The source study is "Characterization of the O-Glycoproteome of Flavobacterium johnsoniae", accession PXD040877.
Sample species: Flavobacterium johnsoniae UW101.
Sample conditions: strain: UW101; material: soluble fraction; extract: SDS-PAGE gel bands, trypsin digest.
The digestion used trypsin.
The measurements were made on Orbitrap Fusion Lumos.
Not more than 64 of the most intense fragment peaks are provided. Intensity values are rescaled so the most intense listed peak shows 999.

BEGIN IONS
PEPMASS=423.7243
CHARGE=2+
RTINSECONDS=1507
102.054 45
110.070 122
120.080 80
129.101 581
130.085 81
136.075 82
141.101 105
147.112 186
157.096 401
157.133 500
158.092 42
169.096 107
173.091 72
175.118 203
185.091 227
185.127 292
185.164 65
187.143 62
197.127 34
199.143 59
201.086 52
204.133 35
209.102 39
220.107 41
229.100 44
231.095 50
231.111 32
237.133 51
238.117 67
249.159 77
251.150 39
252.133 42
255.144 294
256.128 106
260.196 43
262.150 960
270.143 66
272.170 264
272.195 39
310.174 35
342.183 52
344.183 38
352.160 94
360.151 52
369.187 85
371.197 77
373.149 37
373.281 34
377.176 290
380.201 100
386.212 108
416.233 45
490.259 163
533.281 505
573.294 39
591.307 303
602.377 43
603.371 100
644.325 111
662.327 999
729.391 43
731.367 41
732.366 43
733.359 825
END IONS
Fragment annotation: 175.118 [y1 +R], 272.170 [y2 +P], 386.212 [y3 +N], 533.281 [y4 +F], 662.327 [y5 +E], 733.359 [y6 +A], 185.127 [b2 +LA], 158.092 [y1-NH3], 255.144 [y2-NH3], 369.187 [y3-NH3], 157.133 [a2], 173.091 [internal AE-CO], 201.086 [internal AE], 102.054 [imm(E)], 120.080 [imm(F)]
Sequence: LAEFNPR
Probability: 99%
Also possible: none
Mods: none
Explained intensity: 44%
Bond coverage: 6 of 6
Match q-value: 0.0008
Source protein: Oxidoreductase domain protein (Fjoh_3447, A5FEA6)
Location: 144-150
Measured neutral mass: 845.434 Da
Order taken from the database: none